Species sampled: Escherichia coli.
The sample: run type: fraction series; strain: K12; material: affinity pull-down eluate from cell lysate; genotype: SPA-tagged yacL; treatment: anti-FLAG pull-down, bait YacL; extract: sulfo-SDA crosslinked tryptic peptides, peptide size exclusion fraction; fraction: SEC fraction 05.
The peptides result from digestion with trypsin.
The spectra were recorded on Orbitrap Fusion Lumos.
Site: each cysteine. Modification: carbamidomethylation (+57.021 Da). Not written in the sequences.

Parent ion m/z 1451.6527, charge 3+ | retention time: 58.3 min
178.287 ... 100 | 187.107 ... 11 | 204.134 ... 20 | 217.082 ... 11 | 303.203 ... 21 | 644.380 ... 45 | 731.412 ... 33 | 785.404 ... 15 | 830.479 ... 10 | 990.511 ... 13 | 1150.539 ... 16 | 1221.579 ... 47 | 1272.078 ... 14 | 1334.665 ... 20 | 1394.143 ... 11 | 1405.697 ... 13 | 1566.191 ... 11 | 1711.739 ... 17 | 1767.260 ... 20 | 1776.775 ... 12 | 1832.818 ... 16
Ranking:
1. VSIDTSSLQYENDDLMRPDFNNDDYAIACCVSPMIVGK (90%)
Molecular formula: C184H286N48O66S4
Theoretical neutral mass: 4351.9382 Da
Mass error: -0.4 ppm
Cleavages seen: 12 of 37
Source protein: Formate acetyltransferase 1 (pflB, P09373)
Residues: 391-428
Taxon: Escherichia coli
Observed mass: 4351.936 Da
Order not shown by the fragments: V1-S2, I3-Q9, Y10-Y25, P33-I35, G37-K38
Identified fragments: b2 187.107 | y2 204.134 | internal DT 217.082 | y3 303.203 | y6 644.380 | y7 731.412 | b8-H2O 785.404 | y8 830.479 | y9 990.511 | y10 1150.539 | y11 1221.579 | y12 1334.665 | y13 1405.697 | y29^2 1711.739 | y30-NH3^2 1767.260